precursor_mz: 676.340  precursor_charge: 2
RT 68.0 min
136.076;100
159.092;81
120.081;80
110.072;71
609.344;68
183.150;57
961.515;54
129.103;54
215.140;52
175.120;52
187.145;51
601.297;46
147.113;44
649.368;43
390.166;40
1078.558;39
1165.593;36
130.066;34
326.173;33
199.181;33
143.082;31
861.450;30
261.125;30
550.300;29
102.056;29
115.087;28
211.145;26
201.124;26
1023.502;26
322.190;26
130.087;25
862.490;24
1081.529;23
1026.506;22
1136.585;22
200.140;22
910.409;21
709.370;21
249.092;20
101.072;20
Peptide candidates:
1. WSSENVVVEFR	99%
Modified residues: none | Formula: C61H90N16O19 | Monoisotopic mass: 1350.6568 Da | Intensity explained: 28% | Backbone bonds with an ion: 7 of 10 | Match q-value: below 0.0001 | From protein: GATOR2 complex protein WDR59 (WDR59, Q6PJI9) | Residues: 5-15 | Measured neutral mass: 1350.665 Da
Fragment ions: 102.06 is imm(E), 120.08 is imm(F), 159.09 is imm(W), 175.12 is y1, 322.19 is y2, 550.30 is y4, 649.37 is y5, 862.49 is y7, 1078.56 is y9, 1165.59 is y10

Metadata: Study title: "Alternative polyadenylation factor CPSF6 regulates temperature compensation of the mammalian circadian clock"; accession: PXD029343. Material from Homo sapiens was analysed. The sample was digested using trypsin. Spectra from Q Exactive HF, fragmentation method HCD.